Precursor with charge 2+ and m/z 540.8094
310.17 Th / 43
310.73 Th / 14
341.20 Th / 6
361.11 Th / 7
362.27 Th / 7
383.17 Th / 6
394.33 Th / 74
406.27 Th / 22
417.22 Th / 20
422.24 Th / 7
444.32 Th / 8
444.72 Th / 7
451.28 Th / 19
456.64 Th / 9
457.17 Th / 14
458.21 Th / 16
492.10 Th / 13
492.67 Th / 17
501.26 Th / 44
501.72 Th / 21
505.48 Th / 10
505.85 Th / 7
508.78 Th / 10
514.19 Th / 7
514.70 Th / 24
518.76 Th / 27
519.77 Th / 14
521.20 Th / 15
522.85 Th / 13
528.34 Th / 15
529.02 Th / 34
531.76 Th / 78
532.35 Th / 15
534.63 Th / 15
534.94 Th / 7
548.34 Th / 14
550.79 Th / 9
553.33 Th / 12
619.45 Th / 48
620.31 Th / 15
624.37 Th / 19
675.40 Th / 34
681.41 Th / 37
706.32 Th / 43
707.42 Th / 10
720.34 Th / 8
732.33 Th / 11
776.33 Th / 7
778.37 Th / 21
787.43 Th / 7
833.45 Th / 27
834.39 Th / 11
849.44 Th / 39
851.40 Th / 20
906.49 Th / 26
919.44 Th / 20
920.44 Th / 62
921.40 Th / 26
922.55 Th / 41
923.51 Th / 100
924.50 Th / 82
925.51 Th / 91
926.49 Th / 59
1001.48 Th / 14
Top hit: (tmtpro)-TFAGPAGR
P(correct): 0.99
PTMs: a TMTpro tag on the N-terminus; Formula: C42[13C]7H78N12[15N]2O13; Calculated mass: 1079.6048 Da; Intensity explained: 20%; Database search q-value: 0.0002; Protein match: Putative acyl-peptide hydrolase (KY5_6825, A0A291QK62)
Peak labels: prec-H2O++ (531.76), b6 (849.44), b4 (681.41), y7 (675.40), b7 (906.49), b1 (406.27), b5 (778.37), b3 (624.37), y6 (528.34), y5 (457.17), b2 (553.33), y4-NH3 (383.17)

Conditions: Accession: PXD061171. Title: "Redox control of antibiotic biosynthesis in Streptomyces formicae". The sample was prepared from Streptomyces formicae. Recorded for this sample: material: whole-cell biomass; medium: SFM agar; time: 5 days growth. The sample was digested using trypsin. Instrument used: Orbitrap Eclipse. Fragmentation used: CID. Low-resolution MS/MS; allow 0.5 m/z on fragment masses.